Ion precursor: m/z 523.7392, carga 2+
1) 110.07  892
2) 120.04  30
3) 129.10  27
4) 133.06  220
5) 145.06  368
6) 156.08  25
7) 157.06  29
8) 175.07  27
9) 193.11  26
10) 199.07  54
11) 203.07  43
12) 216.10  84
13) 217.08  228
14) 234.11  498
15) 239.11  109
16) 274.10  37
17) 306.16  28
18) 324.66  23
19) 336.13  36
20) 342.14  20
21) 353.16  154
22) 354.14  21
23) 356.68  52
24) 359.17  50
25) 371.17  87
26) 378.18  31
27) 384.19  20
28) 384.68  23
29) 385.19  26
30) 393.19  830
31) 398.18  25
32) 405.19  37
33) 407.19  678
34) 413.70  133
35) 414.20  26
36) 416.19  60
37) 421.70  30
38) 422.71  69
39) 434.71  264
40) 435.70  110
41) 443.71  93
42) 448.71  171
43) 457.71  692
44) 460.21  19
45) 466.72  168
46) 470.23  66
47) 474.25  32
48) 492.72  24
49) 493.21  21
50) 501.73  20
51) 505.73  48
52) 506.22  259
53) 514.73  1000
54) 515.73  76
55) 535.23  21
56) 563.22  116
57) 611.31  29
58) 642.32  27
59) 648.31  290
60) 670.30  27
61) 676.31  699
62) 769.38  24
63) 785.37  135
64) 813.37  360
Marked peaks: 133.06 = y1 +N | 234.11 = y2 +T | 371.17 = y3 +H | 422.71 = y7++ | 203.07 = b2 +SD | 359.17 = b3 +R | 460.21 = b4 +T | 563.22 = b5 +C | 676.31 = b6 +I | 813.37 = b7 +H | 407.19 = b7++ | 457.71 = b8++ +T | 216.10 = y2-H2O | 217.08 = y2-NH3 | 353.16 = y3-H2O | 354.14 = y3-NH3 | 670.30 = y6-H2O | 413.70 = y7-H2O++ | 414.20 = y7-NH3++ | 342.14 = b3-NH3 | 398.18 = b7-H2O++ | 448.71 = b8-H2O++ | 175.07 = a2 | 535.23 = a5 | 648.31 = a6 | 785.37 = a7 | 514.73 = precursor-H2O++ | 239.11 = int(HT) | 474.25 = int(RTCI) | 110.07 = immonium H
Top candidate: SDRTCIHTN
Confidence in the match: very high
Molecular formula: C40H67N15O16S
Calculated monoisotopic mass: 1045.4611 Da
Share of listed intensity explained: 70%
Cleavages seen: 7 of 8
Observed mass: 1045.464 Da
Order taken from the database: S1-D2

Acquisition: Derived from Mus musculus. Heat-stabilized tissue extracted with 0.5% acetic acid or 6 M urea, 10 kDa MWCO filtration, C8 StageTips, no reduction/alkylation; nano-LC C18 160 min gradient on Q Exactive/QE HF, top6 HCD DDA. Recorded for this sample: material: liver; strain: C57BL/KS; genotype: Lepr db/+; health: lean control; time: age 15 weeks. Protease treatment was omitted before the peptides were measured. The spectra were recorded with HCD fragmentation.